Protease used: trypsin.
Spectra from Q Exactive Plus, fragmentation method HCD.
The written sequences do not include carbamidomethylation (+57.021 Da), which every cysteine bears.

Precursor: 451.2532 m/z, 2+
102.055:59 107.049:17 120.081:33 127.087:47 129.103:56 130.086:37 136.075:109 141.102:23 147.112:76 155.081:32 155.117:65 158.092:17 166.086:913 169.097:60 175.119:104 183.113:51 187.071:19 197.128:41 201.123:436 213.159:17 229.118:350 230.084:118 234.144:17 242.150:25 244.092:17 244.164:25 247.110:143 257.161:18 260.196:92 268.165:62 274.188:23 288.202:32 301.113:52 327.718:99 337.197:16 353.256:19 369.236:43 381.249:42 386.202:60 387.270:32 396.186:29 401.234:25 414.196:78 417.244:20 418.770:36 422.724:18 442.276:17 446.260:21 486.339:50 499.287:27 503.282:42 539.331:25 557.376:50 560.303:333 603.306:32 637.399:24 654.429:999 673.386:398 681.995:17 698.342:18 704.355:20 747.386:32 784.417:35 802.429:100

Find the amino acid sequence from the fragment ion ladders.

In neutral form, the 2+ precursor at m/z 451.2532 has a mass of 900.492 Da.

From the C-terminus, the y series, with water plus one proton (19.018) as its origin:
y1 147.112: +128.094 = K
y2 260.196: +113.084 = L/I
y 446.260: +186.064 = a mass that would fit W, or A + D, or E + G
y 503.282: +57.022 = G
y 560.303: +57.021 = G
y 673.386: +113.083 = L/I
y 802.429: +129.043 = E
Interval from the last y ion to the full peptide (MH+): 99.07 = V

What the steps support is VELGG[186.064]LK; they leave the rest open. Read L as L or I.

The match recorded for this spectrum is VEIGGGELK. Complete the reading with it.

GE weighs 186.064, for the gap of 186.064.
The peptide's calculated mass is 900.492 Da.

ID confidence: 99%
Annotation: 147.112 (y1) | 260.196 (y2) | 446.260 (y4) | 503.282 (y5) | 560.303 (y6) | 673.386 (y7) | 337.197 (y7++) | 802.429 (y8) | 229.118 (b2) | 129.103 (y1-H2O) | 130.086 (y1-NH3) | 784.417 (y8-H2O) | 201.123 (a2) | 244.092 (int(GGE)) | 301.113 (int(GGGE)) | 102.055 (Imm-E)
Another precursor seems to contribute: VM(ox)PAVIVR/2 at m/z 450.77, with 175.119 (y1) | 247.110 (b2) | 274.188 (y2) | 387.270 (y3) | 486.339 (y4) | 557.376 (y5) | 654.429 (y6)